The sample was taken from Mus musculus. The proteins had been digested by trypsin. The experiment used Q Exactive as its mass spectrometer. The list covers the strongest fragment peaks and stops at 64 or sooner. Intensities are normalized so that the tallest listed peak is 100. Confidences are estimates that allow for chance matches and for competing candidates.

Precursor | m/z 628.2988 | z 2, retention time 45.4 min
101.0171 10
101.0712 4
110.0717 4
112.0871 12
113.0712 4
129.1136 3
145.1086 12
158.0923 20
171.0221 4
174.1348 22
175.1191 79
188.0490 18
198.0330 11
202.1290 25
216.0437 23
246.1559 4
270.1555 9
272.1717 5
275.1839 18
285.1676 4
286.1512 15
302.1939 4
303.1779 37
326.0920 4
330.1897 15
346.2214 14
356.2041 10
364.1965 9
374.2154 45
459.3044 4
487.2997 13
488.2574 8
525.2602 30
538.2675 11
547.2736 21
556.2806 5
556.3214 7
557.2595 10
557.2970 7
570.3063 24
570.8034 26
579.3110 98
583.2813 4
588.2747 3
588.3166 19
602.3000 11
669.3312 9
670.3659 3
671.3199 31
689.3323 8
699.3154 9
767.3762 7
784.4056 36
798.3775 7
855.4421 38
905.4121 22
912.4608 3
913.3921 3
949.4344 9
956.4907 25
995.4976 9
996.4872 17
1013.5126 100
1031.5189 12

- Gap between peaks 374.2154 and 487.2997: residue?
  Observed 113.0843, residue mass 113.0841, matched to leucine or isoleucine (L/I).

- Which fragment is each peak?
  175.1191: y1, 246.1559: y2, 488.2574: y5, 602.3000: y6, 202.1290: b1, 303.1779: b2, 374.2154: b3, 487.2997: b4, 158.0923: y1-NH3, 286.1512: y3-NH3, 671.3199: y7-H3PO4, 784.4056: y8-H3PO4, 956.4907: y10-H3PO4, 285.1676: b2-H2O, 356.2041: b3-H2O, 556.3214: b5-H3PO4, 670.3659: b6-H3PO4, 855.4421: b8-H3PO4, 912.4608: b9-H3PO4, 174.1348: a1, 275.1839: a2, 346.2214: a3, 459.3044: a4, 579.3110: p-H3PO4++, 101.0712: immonium Q, 112.0871: immonium R-NH3, 129.1136: immonium R, 145.1086: tag ion

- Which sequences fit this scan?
  [+144.1021]-GTALS[+79.9663]NGQGAR (99%)

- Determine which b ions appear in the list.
  b1, b2, b3 and b4.

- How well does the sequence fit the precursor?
  From the calculated m/z, 628.2993, an error of -0.7 ppm follows.